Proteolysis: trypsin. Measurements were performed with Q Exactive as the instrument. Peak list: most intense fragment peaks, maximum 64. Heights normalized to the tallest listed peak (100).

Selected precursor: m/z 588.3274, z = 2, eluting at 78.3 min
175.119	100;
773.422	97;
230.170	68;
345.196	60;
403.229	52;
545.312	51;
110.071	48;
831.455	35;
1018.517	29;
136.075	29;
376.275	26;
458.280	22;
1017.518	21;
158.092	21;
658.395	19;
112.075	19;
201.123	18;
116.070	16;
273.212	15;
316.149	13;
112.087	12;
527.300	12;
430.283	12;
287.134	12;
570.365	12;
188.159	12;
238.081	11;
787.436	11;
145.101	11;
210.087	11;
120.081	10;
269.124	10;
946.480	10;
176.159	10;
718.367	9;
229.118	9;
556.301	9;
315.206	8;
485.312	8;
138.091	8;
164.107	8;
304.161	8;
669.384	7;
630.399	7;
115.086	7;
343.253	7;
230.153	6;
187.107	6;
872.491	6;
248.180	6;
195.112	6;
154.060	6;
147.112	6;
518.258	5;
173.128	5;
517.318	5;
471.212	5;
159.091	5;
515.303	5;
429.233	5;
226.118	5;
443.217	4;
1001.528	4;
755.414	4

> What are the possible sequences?
(tmt)-DISIDVER, very high

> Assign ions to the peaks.
R-NH3 immonium = 112.09, y1-NH3 = 158.09, internal-IS-CO = 173.13, y1 = 175.12, internal-IS = 201.12, internal-ID = 229.12, tag ion = 230.17, y2-NH3 = 287.13, y2 = 304.16, internal-SID = 316.15, b1 = 345.20, y3 = 403.23, internal-ISID = 429.23, a2 = 430.28, b2 = 458.28, a3 = 517.32, y4 = 518.26, b3-H2O = 527.30, b3 = 545.31, a4 = 630.40, b4 = 658.40, y6 = 718.37, b5-H2O = 755.41, b5 = 773.42, y7 = 831.46, b6 = 872.49, b7 = 1001.53

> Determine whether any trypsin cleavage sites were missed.
None were missed.

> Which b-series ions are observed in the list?
b1, b2, b3, b4, b5, b6 and b7.